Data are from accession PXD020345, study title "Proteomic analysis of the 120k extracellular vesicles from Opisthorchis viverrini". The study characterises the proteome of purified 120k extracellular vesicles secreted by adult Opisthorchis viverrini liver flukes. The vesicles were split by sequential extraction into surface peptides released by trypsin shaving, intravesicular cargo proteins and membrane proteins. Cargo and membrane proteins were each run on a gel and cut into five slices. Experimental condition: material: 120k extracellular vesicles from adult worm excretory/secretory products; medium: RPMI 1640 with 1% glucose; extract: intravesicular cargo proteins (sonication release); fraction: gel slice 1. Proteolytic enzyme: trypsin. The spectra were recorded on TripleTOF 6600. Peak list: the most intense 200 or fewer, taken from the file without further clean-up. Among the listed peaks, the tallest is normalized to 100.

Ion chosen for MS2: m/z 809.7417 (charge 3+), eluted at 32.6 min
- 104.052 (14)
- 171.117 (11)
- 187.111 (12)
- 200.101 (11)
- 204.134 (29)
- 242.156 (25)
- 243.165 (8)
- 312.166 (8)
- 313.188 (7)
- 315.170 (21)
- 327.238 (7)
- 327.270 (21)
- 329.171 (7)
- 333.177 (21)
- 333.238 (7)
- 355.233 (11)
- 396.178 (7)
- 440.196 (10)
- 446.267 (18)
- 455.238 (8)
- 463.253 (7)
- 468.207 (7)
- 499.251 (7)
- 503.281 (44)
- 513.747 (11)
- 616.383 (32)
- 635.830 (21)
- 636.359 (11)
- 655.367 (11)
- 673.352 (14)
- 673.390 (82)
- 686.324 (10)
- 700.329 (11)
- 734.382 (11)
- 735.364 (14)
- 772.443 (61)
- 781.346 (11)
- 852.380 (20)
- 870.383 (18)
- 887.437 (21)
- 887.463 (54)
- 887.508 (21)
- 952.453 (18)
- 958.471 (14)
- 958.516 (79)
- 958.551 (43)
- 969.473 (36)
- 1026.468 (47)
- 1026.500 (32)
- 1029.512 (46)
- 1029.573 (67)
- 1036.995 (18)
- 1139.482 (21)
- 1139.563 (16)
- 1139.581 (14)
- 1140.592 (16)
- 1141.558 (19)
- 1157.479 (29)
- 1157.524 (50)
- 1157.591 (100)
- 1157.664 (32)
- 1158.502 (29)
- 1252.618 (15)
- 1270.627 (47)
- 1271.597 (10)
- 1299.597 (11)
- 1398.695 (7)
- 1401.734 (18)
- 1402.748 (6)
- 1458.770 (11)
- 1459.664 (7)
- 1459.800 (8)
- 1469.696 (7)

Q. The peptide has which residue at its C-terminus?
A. Lysine, written K.

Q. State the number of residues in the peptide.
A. 26 residues long.

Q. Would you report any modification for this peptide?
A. No.

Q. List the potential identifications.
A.
1) VAAIGDGGNDVGMIQAADVGLGLEGK	very high

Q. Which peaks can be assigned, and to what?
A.
imm. M 104.05
b_2 171.12
y_2-17 187.11
internal QA 200.10
y_2 204.13
b_3 242.16
internal IQA 313.19
y_3-18 315.17
a_4 327.24
y_3 333.18
b_4 355.23
y_4 446.27
y_5 503.28
y_6 616.38
y_13^2 635.83
y_7-18 655.37
y_7 673.39
y_8 772.44
b_10-18 852.38
b_10 870.38
y_9 887.46
b_11-17 952.45
y_10 958.52
b_11 969.47
b_12 1026.50
y_11 1029.57
y_22^2 1037.00
b_13-18 1139.48
y_12-18 1139.58
y_12-17 1140.59
b_13 1157.52
y_12 1157.59
b_14-18 1252.62
b_14 1270.63
b_15 1398.70
y_14 1401.73
y_14+i 1402.75
y_15 1458.77
b_16 1469.70

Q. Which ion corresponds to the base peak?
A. Ion: y_12. m/z: 1157.591. Corresponds to the last 12 residues (QAADVGLGLEGK), charge 1+.